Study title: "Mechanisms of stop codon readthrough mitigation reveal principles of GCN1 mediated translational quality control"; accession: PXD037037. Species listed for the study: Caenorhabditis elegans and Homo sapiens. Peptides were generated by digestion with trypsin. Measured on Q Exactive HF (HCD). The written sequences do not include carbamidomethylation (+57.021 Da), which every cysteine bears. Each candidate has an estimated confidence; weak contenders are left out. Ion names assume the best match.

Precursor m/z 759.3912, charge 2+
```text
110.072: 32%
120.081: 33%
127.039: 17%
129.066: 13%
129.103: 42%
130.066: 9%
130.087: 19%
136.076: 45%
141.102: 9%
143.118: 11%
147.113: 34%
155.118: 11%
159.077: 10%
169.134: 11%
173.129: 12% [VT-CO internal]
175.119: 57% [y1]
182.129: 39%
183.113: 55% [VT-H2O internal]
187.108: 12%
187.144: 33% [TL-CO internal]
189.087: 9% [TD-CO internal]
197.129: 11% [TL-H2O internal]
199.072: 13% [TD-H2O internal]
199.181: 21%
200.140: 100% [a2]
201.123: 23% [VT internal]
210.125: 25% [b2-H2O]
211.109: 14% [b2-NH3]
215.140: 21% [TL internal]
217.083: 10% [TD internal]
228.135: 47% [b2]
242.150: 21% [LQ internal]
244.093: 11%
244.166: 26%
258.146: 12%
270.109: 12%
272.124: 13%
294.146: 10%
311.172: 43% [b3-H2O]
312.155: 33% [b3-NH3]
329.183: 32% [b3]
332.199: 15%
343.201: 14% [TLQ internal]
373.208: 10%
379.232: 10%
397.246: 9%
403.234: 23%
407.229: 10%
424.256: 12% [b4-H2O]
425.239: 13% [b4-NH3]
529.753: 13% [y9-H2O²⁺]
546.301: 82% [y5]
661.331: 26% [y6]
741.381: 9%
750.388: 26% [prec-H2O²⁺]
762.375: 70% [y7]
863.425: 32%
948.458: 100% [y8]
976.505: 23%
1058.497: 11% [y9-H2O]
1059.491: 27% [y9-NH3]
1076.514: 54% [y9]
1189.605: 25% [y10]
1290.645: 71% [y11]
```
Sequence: QVTLQWTDGNTVR - 99%
Calculated monoisotopic mass: 1516.7634 Da
Mass error: +2.9 ppm
Matched intensity: 65%
Backbone bonds with an ion: 8 of 12
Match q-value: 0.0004
Taxon: Caenorhabditis elegans
Order not fixed by the main ion series: Q1-V2, G9-V12